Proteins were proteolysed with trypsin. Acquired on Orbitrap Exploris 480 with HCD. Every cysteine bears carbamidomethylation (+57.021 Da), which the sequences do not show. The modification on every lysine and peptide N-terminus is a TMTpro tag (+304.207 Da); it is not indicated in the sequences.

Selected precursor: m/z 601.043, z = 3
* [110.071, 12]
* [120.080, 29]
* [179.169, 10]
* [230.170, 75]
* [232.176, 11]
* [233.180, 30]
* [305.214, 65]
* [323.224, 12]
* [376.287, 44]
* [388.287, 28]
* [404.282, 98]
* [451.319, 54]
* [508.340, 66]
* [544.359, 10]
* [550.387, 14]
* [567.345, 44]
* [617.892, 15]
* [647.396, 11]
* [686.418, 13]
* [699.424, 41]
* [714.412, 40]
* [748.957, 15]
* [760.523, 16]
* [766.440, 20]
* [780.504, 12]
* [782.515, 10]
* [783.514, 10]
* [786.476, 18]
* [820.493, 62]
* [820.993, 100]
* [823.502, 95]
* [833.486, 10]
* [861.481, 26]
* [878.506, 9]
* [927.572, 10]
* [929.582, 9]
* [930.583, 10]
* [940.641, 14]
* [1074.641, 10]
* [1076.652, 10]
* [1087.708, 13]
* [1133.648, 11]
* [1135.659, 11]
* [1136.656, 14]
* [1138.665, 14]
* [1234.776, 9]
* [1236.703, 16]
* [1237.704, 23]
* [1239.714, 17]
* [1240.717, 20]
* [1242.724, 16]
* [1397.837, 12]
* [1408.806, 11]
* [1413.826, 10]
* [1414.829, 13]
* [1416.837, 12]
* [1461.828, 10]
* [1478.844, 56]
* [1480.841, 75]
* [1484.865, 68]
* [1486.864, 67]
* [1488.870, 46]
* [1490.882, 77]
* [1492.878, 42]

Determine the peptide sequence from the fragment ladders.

Precursor m/z 601.043 at 3+ works out to 1800.107 Da neutral mass.

y ions, from the C-terminus, starting at water plus a proton (19.018):
y1 451.319: +432.301 = K(+304.21)
y2 508.340: +57.021 = G
y3 940.641: +432.301 = K(+304.21)
y4 1087.708: +147.067 = F
y5 1234.776: +147.068 = F
y6 1397.837: +163.061 = Y
Last y -> MH+ (whole peptide): 403.28 = V with the terminal +304.21

b series (read from the N-terminus; start 1.007, a proton):
b1 404.282: +403.275 = V with the terminal +304.21
b2 567.345: +163.063 = Y
b3 714.412: +147.067 = F
b4 861.481: +147.069 = F
Delta (MH+ - H2O - last b): 921.62 = a gap, left open

VYFFKGK matches; calculated mass 1800.112 Da.

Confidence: firm, 99%
Identified fragments: imm F = 120.080, intact tag = 305.214, a1 = 376.287, b1 = 404.282, y1 = 451.319, y2 = 508.340, y4²⁺ = 544.359, b2 = 567.345, y5²⁺ = 617.892, b5²⁺ = 647.396, a3 = 686.418, y6²⁺ = 699.424, b3 = 714.412, a4 = 833.486, b4 = 861.481, y3 = 940.641, y4 = 1087.708, y5 = 1234.776, y6 = 1397.837